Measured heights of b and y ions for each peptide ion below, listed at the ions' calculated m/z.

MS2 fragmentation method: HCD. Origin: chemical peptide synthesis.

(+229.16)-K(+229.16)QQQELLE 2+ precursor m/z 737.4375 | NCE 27
148.060 | 1 = y(1)
261.145 | 5 = y(2)
486.306 | 10 = b(4)++
550.827 | 67 = b(5)++
587.428 | 4 = b(1)
607.369 | 100 = b(6)++
663.911 | 92 = b(7)++
715.487 | 2 = b(2)
843.545 | 2 = b(3)
971.604 | 1 = b(4)
1100.646 | 2 = b(5)
1213.730 | 2 = b(6)

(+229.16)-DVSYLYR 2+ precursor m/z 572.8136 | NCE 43
175.119 | 100 = y(1)
338.182 | 11 = y(2)
345.197 | 44 = b(1)
444.266 | 28 = b(2)
451.266 | 8 = y(3)
531.298 | 83 = b(3)
694.361 | 67 = b(4)
701.362 | 8 = y(5)
800.430 | 55 = y(6)
807.445 | 20 = b(5)
970.508 | 7 = b(6)

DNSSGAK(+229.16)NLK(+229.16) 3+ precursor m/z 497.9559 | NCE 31
230.077 | 43 = b(2)
317.109 | 10 = b(3)
376.276 | 97 = y(1)
480.834 | 42 = y(4)++
489.360 | 25 = y(2)
516.352 | 25 = y(5)++
544.863 | 97 = y(6)++
588.379 | 100 = y(7)++
603.403 | 41 = y(3)
631.895 | 86 = y(8)++

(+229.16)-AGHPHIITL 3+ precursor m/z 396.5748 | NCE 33
132.102 | 18 = y(1)
233.150 | 14 = y(2)
248.147 | 3 = b(3)++
296.674 | 2 = b(4)++
301.207 | 1 = b(1)
358.229 | 7 = b(2)
365.203 | 100 = b(5)++
421.745 | 33 = b(6)++
478.287 | 5 = b(7)++
495.288 | 38 = b(3)
592.340 | 2 = b(4)
729.399 | 2 = b(5)

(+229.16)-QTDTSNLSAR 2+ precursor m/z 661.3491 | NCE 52
175.119 | 100 = y(1)
246.156 | 20 = y(2)
333.188 | 9 = y(3)
358.229 | 43 = b(1)
446.272 | 12 = y(4)
459.276 | 14 = b(2)
574.303 | 58 = b(3)
647.347 | 9 = y(6)
675.351 | 15 = b(4)
748.395 | 23 = y(7)
762.383 | 13 = b(5)
876.426 | 20 = b(6)

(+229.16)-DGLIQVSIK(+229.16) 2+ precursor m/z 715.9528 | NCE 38
345.197 | 100 = b(1)
376.276 | 37 = y(1)
402.219 | 7 = b(2)
489.360 | 12 = y(2)
515.303 | 18 = b(3)
576.392 | 27 = y(3)
628.387 | 13 = b(4)
675.460 | 13 = y(4)
756.445 | 22 = b(5)
803.519 | 13 = y(5)
855.514 | 12 = b(6)
916.603 | 8 = y(6)
942.546 | 8 = b(7)
1029.687 | 3 = y(7)
1055.630 | 3 = b(8)
1086.708 | 35 = y(8)